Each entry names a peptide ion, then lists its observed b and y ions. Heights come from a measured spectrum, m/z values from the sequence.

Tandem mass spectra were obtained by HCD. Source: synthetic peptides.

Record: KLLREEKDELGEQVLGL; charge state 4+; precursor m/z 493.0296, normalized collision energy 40
• (132.102 | 1000) (y1)
• (189.123 | 890) (y2)
• (242.186 | 40) (b2)
• (302.207 | 70) (y3)
• (480.928 | 80) (b12+++)
• (506.793 | 120) (b8++)
• (511.371 | 40) (b4)
• (571.314 | 190) (b9++)
• (613.339 | 70) (b16+++)
• (627.856 | 200) (b10++)
• (640.414 | 50) (b5)
• (656.367 | 140) (b11++)
• (665.348 | 60) (y12++)
• (720.888 | 380) (b12++)
• (769.457 | 90) (b6)
• (784.918 | 230) (b13++)
• (897.552 | 50) (b7)
• (1012.579 | 110) (b8)
• (1141.621 | 80) (b9)
• (1254.705 | 30) (b10)

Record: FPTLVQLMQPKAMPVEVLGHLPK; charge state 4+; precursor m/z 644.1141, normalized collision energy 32
• (147.113 | 480) (y1)
• (244.166 | 660) (y2)
• (245.128 | 380) (b2)
• (332.711 | 320) (y6++)
• (346.176 | 200) (b3)
• (357.250 | 180) (y3)
• (382.245 | 240) (y7++)
• (494.309 | 180) (y4)
• (544.827 | 240) (y10++)
• (551.330 | 1000) (y5)
• (558.329 | 200) (b5)
• (610.347 | 120) (y11++)
• (664.414 | 900) (y6)
• (677.881 | 540) (b12++)
• (686.387 | 240) (b6)
• (705.732 | 160) (y19+++)
• (743.401 | 580) (b13++)
• (758.439 | 440) (y14++)
• (763.482 | 520) (y7)
• (777.430 | 160) (b21+++)
• (799.471 | 300) (b7)
• (822.469 | 140) (y15++)
• (841.462 | 200) (b15++)
• (887.989 | 260) (y16++)
• (892.525 | 740) (y8)
• (905.983 | 300) (b16++)
• (930.512 | 180) (b8)
• (944.531 | 300) (y17++)
• (1008.560 | 180) (y18++)
• (1058.570 | 580) (b9)
• (1088.646 | 260) (y10)

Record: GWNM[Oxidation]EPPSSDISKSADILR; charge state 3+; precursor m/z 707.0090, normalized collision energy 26
• (175.119 | 20) (y1)
• (244.108 | 110) (b2)
• (358.151 | 60) (b3)
• (401.287 | 20) (y3)
• (501.801 | 20) (y9++)
• (505.186 | 50) (b4)
• (634.229 | 60) (b5)
• (674.383 | 30) (y6)
• (694.873 | 80) (y13++)
• (743.399 | 1000) (y14++)
• (807.920 | 170) (y15++)
• (881.438 | 140) (y16++)
• (889.510 | 20) (y8)
• (938.459 | 150) (y17++)

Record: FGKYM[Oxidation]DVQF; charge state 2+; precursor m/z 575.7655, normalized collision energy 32
• (166.086 | 1000) (y1)
• (205.097 | 90) (b2)
• (294.145 | 220) (y2)
• (333.192 | 110) (b3)
• (379.663 | 560) (b6++)
• (429.197 | 80) (b7++)
• (496.255 | 130) (b4)
• (643.291 | 260) (b5)
• (758.318 | 890) (b6)
• (857.386 | 510) (b7)
• (985.445 | 130) (b8)
• (1003.455 | 50) (y8)

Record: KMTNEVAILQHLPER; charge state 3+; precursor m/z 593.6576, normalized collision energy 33
• (175.119 | 290) (y1)
• (260.143 | 80) (b2)
• (302.642 | 10) (b5++)
• (304.162 | 20) (y2)
• (326.182 | 300) (y5++)
• (352.176 | 50) (b6++)
• (361.190 | 40) (b3)
• (387.694 | 70) (b7++)
• (390.212 | 40) (y6++)
• (401.214 | 1000) (y3)
• (446.754 | 130) (y7++)
• (475.233 | 20) (b4)
• (503.296 | 70) (y8++)
• (514.298 | 650) (y4)
• (538.814 | 120) (y9++)
• (604.276 | 140) (b5)
• (633.337 | 110) (b11++)
• (651.357 | 950) (y5)
• (652.870 | 70) (y11++)
• (689.879 | 30) (b12++)
• (703.344 | 130) (b6)
• (709.891 | 80) (y12++)
• (760.415 | 270) (y13++)
• (774.381 | 400) (b7)
• (779.416 | 540) (y6)
• (825.935 | 170) (y14++)
• (887.466 | 340) (b8)
• (892.500 | 410) (y7)
• (1000.550 | 120) (b9)
• (1005.584 | 170) (y8)
• (1076.621 | 280) (y9)
• (1128.608 | 160) (b10)
• (1175.690 | 80) (y10)
• (1304.732 | 30) (y11)
• (1418.775 | 10) (y12)

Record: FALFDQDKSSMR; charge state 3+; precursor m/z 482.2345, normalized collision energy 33
• (175.119 | 120) (y1)
• (219.113 | 390) (b2)
• (306.159 | 20) (y2)
• (332.197 | 40) (b3)
• (362.176 | 10) (y6++)
• (393.191 | 90) (y3)
• (426.206 | 130) (y7++)
• (480.223 | 330) (y4)
• (483.719 | 520) (y8++)
• (557.253 | 1000) (y9++)
• (608.318 | 340) (y5)
• (613.795 | 510) (y10++)
• (649.314 | 280) (y11++)
• (723.345 | 330) (y6)
• (851.404 | 250) (y7)
• (966.431 | 550) (y8)
• (1113.499 | 200) (y9)